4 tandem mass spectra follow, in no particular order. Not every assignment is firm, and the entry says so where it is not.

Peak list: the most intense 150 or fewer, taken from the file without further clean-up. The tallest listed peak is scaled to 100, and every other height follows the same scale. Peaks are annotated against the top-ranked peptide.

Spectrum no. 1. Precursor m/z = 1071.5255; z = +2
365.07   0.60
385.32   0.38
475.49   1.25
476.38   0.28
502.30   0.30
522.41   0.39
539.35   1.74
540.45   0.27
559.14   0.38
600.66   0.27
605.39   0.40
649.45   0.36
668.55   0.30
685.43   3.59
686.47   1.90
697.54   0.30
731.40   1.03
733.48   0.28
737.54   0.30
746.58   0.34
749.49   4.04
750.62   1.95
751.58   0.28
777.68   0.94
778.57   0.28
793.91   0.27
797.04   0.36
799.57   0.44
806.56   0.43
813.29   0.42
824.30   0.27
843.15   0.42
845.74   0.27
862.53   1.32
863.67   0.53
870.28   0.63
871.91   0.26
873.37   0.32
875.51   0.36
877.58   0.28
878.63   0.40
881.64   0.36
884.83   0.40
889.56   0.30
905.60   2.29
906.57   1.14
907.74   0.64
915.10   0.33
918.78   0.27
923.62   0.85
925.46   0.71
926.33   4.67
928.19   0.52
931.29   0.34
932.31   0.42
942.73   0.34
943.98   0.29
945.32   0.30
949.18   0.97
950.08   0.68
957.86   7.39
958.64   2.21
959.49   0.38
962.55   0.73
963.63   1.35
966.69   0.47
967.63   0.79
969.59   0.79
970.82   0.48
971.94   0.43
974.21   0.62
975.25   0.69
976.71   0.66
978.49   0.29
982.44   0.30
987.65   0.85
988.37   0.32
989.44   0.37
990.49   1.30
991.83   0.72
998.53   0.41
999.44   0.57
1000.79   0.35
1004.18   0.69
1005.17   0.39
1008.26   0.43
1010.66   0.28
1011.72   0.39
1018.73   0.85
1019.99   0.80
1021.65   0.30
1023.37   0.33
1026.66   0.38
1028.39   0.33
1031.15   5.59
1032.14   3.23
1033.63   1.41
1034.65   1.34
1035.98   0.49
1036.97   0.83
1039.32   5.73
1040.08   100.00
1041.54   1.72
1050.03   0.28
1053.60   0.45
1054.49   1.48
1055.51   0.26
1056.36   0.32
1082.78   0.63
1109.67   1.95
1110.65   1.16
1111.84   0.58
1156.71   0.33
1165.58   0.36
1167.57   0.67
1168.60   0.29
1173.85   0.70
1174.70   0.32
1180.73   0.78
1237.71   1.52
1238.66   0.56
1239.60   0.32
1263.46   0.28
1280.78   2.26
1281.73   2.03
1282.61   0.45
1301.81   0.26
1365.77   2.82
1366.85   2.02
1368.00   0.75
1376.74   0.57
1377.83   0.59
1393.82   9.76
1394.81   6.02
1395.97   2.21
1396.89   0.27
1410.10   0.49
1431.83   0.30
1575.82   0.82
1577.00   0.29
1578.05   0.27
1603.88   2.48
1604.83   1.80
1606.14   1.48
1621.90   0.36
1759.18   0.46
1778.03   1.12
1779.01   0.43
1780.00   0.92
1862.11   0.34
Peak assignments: 957.86 y16^2, 905.60 b7, 1280.78 b11, 1393.82 b12, 1603.88 b14, 906.57 b7 13C, 1281.73 b11 13C, 1394.81 b12 13C, 1604.83 b14 13C
Possible sequences: {"IDRYTQQGFGNLPIC[Propionamide]M[Oxidation]AK": "40%", "another sequence or form": "60%"}

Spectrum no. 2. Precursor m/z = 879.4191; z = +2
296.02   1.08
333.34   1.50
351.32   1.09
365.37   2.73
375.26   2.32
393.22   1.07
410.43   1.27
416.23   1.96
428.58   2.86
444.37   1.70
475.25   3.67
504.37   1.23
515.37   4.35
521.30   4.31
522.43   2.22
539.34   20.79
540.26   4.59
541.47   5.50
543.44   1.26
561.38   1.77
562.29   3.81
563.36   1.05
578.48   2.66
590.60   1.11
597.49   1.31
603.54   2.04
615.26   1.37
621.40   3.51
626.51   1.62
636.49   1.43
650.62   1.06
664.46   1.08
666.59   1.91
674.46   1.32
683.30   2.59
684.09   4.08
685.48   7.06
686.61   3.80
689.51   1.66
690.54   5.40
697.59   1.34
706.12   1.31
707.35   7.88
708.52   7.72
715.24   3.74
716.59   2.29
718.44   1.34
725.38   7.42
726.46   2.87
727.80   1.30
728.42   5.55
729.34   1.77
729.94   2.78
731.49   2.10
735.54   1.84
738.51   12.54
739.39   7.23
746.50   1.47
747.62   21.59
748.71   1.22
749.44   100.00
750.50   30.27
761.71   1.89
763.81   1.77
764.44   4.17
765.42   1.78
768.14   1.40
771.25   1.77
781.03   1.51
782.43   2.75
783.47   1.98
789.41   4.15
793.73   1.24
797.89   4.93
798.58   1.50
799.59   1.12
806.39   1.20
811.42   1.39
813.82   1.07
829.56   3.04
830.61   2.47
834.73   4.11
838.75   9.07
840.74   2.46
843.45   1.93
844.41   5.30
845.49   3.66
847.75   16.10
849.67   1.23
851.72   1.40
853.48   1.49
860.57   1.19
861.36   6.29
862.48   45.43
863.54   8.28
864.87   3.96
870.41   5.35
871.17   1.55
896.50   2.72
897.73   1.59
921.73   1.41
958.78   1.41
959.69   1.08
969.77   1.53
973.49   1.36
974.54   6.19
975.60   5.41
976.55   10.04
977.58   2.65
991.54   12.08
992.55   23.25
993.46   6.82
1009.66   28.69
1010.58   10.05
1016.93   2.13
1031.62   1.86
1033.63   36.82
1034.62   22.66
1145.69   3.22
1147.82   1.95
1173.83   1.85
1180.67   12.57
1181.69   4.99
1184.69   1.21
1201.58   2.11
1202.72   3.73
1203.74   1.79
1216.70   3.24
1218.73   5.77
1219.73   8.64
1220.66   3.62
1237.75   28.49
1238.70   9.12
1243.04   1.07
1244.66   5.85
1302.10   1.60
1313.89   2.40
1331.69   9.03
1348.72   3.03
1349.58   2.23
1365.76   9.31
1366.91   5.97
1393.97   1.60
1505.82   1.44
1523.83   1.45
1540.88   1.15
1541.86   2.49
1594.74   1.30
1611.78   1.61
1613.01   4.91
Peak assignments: 539.34 y4, 749.44 y6, 862.48 y7, 976.55 y8, 1033.63 y9, 1180.67 y10, 1237.75 y11, 1365.76 y12, 747.62 y13^2, 578.48 b5, 725.38 b6, 782.43 b7, 896.50 b8, 1009.66 b9, 1219.73 b11, 731.49 y6-18, 1348.72 y12-17, 375.26 b3-18, 707.35 b6-18, 764.44 b7-18, 991.54 b9-18, 992.55 b9-17, 1202.72 b11-17, 540.26 y4 13C, 726.46 b6 13C, 750.50 y6 13C, 863.54 y7 13C, 977.58 y8 13C, 993.46 b9-17 13C, 1010.58 b9 13C, 1034.62 y9 13C, 1181.69 y10 13C, 1203.74 b11-17 13C, 1238.70 y11 13C, 1349.58 y12-17 13C, 1366.91 y12 13C
Possible sequences: {"YTQQGFGNLPIC[Propionamide]M[Oxidation]AK": "75%", "another sequence or form": "25%"}

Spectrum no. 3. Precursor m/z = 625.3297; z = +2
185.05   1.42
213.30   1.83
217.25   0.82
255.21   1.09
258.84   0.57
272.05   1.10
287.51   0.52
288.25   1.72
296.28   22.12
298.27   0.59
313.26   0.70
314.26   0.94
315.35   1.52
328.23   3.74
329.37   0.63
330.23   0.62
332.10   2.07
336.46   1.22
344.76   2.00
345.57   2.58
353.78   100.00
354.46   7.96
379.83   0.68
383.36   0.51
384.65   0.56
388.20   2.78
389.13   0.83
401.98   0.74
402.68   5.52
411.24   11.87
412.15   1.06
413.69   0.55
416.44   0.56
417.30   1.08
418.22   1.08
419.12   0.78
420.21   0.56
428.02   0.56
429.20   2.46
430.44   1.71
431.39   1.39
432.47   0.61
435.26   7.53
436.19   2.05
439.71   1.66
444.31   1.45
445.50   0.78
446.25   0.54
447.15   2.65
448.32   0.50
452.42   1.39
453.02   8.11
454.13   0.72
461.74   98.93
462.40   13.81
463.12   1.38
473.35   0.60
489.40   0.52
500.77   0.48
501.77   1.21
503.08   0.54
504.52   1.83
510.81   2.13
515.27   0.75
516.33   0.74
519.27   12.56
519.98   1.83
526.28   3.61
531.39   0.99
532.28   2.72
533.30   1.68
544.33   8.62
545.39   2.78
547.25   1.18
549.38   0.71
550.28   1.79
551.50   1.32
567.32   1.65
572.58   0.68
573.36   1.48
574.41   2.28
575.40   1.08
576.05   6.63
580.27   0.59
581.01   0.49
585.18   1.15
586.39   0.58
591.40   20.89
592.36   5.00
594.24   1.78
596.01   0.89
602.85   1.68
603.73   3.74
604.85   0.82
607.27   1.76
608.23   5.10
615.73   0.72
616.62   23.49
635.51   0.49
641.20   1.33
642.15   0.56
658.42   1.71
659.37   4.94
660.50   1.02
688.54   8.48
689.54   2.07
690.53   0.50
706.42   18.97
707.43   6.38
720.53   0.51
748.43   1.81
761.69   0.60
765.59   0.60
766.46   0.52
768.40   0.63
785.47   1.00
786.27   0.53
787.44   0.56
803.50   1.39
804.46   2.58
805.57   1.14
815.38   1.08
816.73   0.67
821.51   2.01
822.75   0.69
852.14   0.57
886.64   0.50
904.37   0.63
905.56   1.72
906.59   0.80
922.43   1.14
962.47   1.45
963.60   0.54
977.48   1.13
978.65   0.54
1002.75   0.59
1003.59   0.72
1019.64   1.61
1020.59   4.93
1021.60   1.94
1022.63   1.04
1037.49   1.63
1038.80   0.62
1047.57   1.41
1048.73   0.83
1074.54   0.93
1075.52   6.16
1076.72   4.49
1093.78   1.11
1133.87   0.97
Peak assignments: 435.26 y3, 591.40 y4, 706.42 y5, 353.78 y5^2, 821.51 y6, 461.74 y7^2, 519.27 y8^2, 576.05 y9^2, 328.23 b3, 429.20 b4, 544.33 b5, 659.37 b6, 1075.52 b9, 574.41 y4-17, 804.46 y6-17, 453.02 y7-18^2, 1020.59 y8-17, 411.24 b4-18, 526.28 b5-18, 616.62 parent-18^2, 412.15 b4-18 13C, 436.19 y3 13C, 545.39 b5 13C, 575.40 y4-17 13C, 592.36 y4 13C, 660.50 b6 13C, 707.43 y5 13C, 805.57 y6-17 13C, 1021.60 y8-17 13C, 1076.72 b9 13C
Possible sequences: {"VLDTN[Deamidated]DRFLR": "99%"}

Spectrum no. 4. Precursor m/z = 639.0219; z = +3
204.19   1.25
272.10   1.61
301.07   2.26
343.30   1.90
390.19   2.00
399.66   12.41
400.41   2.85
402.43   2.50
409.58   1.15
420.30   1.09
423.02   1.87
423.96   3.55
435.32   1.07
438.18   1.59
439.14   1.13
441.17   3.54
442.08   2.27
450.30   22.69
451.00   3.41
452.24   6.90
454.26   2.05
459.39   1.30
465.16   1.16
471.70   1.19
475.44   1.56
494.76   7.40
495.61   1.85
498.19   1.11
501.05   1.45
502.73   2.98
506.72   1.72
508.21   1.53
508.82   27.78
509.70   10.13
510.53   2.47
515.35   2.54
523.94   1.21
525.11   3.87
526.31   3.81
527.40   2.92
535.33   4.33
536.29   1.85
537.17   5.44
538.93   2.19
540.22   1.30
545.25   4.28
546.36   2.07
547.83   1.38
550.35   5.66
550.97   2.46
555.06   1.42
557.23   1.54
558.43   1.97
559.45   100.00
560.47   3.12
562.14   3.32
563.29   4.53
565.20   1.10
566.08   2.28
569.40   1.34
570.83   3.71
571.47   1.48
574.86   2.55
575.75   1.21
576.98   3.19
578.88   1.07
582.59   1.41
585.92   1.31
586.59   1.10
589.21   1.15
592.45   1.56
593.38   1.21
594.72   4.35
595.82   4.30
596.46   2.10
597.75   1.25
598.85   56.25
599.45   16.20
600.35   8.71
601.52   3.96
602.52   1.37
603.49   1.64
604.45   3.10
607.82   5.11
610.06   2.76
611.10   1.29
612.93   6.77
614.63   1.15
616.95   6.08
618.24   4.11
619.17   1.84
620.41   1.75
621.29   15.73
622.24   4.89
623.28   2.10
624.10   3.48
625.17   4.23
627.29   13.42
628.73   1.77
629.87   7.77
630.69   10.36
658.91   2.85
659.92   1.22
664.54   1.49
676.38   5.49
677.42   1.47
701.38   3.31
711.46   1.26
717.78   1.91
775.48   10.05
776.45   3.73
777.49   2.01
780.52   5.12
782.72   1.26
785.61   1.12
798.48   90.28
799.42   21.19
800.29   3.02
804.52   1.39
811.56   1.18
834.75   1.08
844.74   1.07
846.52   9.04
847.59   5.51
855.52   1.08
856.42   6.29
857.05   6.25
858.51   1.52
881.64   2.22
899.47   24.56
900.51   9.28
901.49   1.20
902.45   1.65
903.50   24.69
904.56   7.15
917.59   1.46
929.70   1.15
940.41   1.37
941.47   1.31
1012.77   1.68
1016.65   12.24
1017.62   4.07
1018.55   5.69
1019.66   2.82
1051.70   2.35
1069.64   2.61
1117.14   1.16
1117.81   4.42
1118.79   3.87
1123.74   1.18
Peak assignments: 390.19 y4, 600.35 y6, 701.38 y7, 798.48 y8, 399.66 y8^2, 899.47 y9, 450.30 y9^2, 1069.64 y11, 570.83 y12^2, 563.29 b5, 676.38 b6, 775.48 b7, 846.52 b8, 903.50 b9, 452.24 b9^2, 1016.65 b10, 508.82 b10^2, 1117.81 b11, 559.45 b11^2, 598.85 b12-18^2, 601.52 y6 13C, 677.42 b6 13C, 776.45 b7 13C, 799.42 y8 13C, 847.59 b8 13C, 904.56 b9 13C, 1017.62 b10 13C, 1118.79 b11 13C
Possible sequences: {"DGKYVLVAGITPTPLGEGK": "99%"}

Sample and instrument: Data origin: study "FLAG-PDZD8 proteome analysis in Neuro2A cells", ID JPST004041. Sample: Mus musculus. Anti-FLAG immunopurification from whole cell extracts, SDS-PAGE with silver staining, shotgun LC-MS/MS on an LTQ Orbitrap. Experimental condition: strain: Neuro2A; material: cells; extract: anti-FLAG immunoprecipitate, SDS-PAGE. enzyme=trypsin. MS used: LTQ Orbitrap. Fragment m/z values are accurate only to about 0.5.